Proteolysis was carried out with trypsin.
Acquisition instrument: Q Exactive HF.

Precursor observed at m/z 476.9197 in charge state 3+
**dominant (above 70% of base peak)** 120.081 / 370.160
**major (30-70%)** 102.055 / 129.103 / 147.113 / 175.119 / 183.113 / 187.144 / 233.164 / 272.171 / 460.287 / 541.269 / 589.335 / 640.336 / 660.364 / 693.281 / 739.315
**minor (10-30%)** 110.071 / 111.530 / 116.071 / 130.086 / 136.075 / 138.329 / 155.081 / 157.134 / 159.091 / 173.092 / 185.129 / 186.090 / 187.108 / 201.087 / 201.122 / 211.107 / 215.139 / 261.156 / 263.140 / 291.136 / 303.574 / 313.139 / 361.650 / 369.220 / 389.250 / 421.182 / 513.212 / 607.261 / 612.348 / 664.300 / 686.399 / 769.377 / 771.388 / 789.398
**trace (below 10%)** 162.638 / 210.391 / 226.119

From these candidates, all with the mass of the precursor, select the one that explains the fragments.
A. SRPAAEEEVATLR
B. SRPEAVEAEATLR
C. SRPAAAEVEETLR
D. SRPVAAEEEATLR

It is B, SRPEAVEAEATLR.

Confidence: confident
Annotated peaks: 102.055: imm. E | 175.119: y1 | 389.250: y3 | 460.287: y4 | 541.269: b5 | 589.335: y5 | 640.336: b6 | 660.364: y6 | 769.377: b7 | 771.388: y7-H2O | 789.398: y7